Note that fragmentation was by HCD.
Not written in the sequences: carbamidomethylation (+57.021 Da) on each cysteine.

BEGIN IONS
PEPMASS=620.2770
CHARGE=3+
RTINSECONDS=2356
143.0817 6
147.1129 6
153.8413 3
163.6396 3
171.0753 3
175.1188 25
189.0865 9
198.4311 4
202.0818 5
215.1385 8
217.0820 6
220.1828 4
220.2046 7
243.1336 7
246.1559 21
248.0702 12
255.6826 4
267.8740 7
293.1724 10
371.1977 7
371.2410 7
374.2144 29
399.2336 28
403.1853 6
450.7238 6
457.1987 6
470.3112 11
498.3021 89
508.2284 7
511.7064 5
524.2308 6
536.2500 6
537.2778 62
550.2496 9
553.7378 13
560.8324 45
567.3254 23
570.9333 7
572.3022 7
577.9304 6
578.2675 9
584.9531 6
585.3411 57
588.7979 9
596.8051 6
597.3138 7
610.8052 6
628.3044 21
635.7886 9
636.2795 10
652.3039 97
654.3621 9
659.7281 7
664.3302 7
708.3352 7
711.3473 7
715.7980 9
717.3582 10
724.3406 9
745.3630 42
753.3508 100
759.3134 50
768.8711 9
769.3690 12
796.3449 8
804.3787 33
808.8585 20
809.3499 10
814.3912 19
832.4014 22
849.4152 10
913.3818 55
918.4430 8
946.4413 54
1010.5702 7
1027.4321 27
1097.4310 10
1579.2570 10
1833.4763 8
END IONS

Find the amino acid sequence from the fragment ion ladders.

With a charge of 3+, the precursor at m/z 620.2770 amounts to 1857.809 Da as a neutral molecule.

y-ion series, C-terminus onward, starting at 19.018 (water plus a proton):
y1 175.1188: +156.1010 = R
y2 246.1559: +71.0371 = A
y3 374.2144: +128.0585 = Q
y4 537.2778: +163.0634 = Y
y5 652.3039: +115.0261 = D
y6 753.3508: +101.0469 = T
y7 913.3818: +160.0310 = C(+57.02)
y8 1027.4321: +114.0503 = N
From the end of the y ladder to the whole peptide (MH+): 831.38 = an unresolved gap

The b series goes from the N-terminus, and its starting value is a proton (1.007):
b ion 399.2336: +398.2263 = an unresolved gap
b ion 498.3021: +99.0685 = V
b ion 585.3411: +87.0390 = S
b ion 745.3630: +160.0219 = C(+57.02)
b ion 832.4014: +87.0384 = S
b ion 946.4413: +114.0399 = N

So far the sequence reads [398.2263 Da]VSCSNCTDYQAR, with masses in place of the unread parts.

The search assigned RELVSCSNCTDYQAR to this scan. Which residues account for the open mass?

398.2263: REL, 398.228 by calculation
Its calculated mass is 1857.810 Da, and the precursor gives 1857.809.

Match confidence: 0.99
Assignments: y6 (753.3508); y5 (652.3039); b4 (498.3021); y4 (537.2778); b5 (585.3411); y7 (913.3818); b8 (946.4413); b6 (745.3630); y3 (374.2144); b3 (399.2336); y8 (1027.4321); y1 (175.1188); b5-H2O (567.3254); b7 (832.4014); y2 (246.1559); b7-H2O (814.3912); b9^2+ (553.7378); SC internal (248.0702); a4 (470.3112); y9-NH3 (1097.4310); b5^2+ (293.1724); TD-CO internal (189.0865); EL-CO internal (215.1385); a8 (918.4430); EL internal (243.1336); a3 (371.2410); TD internal (217.0820); y7^2+ (457.1987); SN internal (202.0818)